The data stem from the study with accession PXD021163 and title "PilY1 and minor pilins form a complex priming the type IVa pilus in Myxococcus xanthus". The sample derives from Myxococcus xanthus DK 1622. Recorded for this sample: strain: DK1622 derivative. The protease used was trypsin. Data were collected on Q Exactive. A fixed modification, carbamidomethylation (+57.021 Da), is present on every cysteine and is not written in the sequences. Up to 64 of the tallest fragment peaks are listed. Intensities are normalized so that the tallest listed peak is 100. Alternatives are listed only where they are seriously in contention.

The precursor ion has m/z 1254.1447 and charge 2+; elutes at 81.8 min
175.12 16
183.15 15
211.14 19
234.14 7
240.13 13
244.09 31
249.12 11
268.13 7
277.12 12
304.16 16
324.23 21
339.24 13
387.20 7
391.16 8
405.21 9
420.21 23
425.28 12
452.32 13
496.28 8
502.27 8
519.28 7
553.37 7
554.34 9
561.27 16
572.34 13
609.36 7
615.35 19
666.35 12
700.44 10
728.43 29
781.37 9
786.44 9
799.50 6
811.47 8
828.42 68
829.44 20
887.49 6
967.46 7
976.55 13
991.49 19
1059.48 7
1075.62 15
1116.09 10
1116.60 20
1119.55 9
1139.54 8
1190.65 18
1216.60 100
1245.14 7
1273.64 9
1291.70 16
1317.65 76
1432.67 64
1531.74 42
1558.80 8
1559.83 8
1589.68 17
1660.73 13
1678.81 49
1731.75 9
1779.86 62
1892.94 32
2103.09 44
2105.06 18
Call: FEKPILTFVDTPGAYPGIGAEER [secure, 99%]
Modified residues: none | Molecular formula: C116H175N27O35 | Calculated monoisotopic mass: 2506.2744 Da | Precursor mass error: +0.2 ppm | Explained intensity: 75% | Bonds covered: 16 of 22 | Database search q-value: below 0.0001 | Species: Myxococcus xanthus | Measured neutral mass: 2506.275 Da | Order taken from the database: F1-E2, G13-A14, P16-I18, G19-E21
Peak identities: y1 = 175.12, int. PI-CO = 183.15, int. PI = 211.14, a2 = 249.12, b2 = 277.12, y2 = 304.16, int. PIL = 324.23, int. KPI = 339.24, b3 = 405.21, int. PILT = 425.28, int. KPIL = 452.32, b4 = 502.27, y5 = 561.27, int. PILTF = 572.34, b5 = 615.35, a6 = 700.44, b6 = 728.43, b7-H2O = 811.47, y8 = 828.42, b8 = 976.55, y9 = 991.49, b9 = 1075.62, y21^2 = 1116.09, y21^2 iso1 = 1116.60, y11 = 1119.55, b10 = 1190.65, y12 = 1216.60, precursor-H2O^2 = 1245.14, b11 = 1291.70, y13 = 1317.65, y14 = 1432.67, y15 = 1531.74, y16 = 1678.81, y17 = 1779.86, y18 = 1892.94, y20 = 2103.09
Likely interfering peptide: DQFPTSTAAGNYDTAWDFVGESK [z=2] - y2 = 234.14, b2 = 244.09, b3 = 391.16, y4 = 420.21, y6 = 666.35, y7 = 781.37, y8 = 967.46, y10 = 1139.54